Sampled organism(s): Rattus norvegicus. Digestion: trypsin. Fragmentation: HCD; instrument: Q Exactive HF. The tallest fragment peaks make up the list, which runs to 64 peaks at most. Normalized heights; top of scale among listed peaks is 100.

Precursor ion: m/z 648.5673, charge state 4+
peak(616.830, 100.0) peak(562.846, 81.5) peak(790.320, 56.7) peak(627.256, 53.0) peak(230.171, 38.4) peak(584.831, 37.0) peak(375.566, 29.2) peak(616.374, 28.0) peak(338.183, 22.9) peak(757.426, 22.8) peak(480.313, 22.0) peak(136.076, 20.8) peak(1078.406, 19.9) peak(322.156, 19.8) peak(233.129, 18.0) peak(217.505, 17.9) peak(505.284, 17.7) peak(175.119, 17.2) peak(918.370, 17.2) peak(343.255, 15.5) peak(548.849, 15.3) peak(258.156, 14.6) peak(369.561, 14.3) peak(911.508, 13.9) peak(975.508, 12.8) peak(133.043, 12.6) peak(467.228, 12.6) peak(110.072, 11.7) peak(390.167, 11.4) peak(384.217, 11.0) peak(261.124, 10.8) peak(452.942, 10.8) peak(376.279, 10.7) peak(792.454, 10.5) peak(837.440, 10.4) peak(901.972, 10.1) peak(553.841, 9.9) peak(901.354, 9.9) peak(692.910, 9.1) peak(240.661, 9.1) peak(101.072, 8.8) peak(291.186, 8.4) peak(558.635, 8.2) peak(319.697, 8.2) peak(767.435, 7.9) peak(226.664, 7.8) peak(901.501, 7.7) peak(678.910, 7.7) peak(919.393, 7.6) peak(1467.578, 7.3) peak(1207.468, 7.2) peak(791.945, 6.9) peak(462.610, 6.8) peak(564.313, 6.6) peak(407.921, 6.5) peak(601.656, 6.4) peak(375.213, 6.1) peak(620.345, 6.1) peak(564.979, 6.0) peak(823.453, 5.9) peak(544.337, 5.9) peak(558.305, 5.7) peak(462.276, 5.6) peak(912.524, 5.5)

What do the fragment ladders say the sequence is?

Precursor m/z 648.5673, charge 4+, neutral mass 2590.240 Da.

The y ladder begins at 19.018 (water plus a proton) and is read from the C-terminus:
y1 175.119: +156.101 = R
y2 338.183: +163.064 = Y
y3 467.228: +129.045 = E
y4 627.256: +160.028 = C(+57.02)
y5 790.320: +163.064 = Y
y6 918.370: +128.050 = Q
y7 1078.406: +160.036 = C(+57.02)
y8 1207.468: +129.062 = E
y10 1467.578: +260.110 = possibly L/I + M(+15.99), or P + Y (order not shown)
Intact peptide (MH+) less the final y ion: 1123.67 = unidentified residues

The b-ion series, read from the N-terminus, with a start of 1.007 (one proton):
b1 343.255: +342.248 = L/I with the terminal +229.16
b2 480.313: +137.058 = H
b? 767.435: +287.122 = possibly M + R, or T + W (order not shown)

b 767.435 plus y 1467.578 differs from the neutral mass plus two protons by 357.24 = K(+229.16)

Sequence with mass gaps: [TMT6plex]-LH[287.122]K[TMT6plex][260.110]EC[Carbamidomethyl]QYC[Carbamidomethyl]EYR. L is written for L/I.

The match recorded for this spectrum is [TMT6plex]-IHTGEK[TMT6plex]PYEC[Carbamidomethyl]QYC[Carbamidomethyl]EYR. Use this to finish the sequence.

287.122: TGE, 287.112 by calculation
260.110: PY, 260.116 by calculation
The peptide's calculated mass is 2590.235 Da.

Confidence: almost certain, 99%
Peak identities: y1+ at 175.119 | y2+ at 338.183 | y3+ at 467.228 | y4+ at 627.256 | y5+ at 790.320 | y6+ at 918.370 | y7+ at 1078.406 | y8+ at 1207.468 | y10+ at 1467.578 | b1+ at 343.255 | b2+ at 480.313 | b2++ at 240.661 | b3++ at 291.186 | b4++ at 319.697 | b5+ at 767.435 | b5++ at 384.217 | b6++ at 562.846 | b6+++ at 375.566 | b7+++ at 407.921 | b8++ at 692.910 | b8+++ at 462.276 | b9++ at 757.426 | b9+++ at 505.284 | b10++ at 837.440 | b10+++ at 558.635 | y6-NH3+ at 901.354 | b5-H2O++ at 375.213 | b6-H2O++ at 553.841 | internal-PY-CO at 233.129 | internal-PY at 261.124 | internal-PYE at 390.167 | Q immonium at 101.072 | H immonium at 110.072 | C(cam) immonium at 133.043 | Y immonium at 136.076 | whole tag at 230.171 | b8+++ isotope at 462.610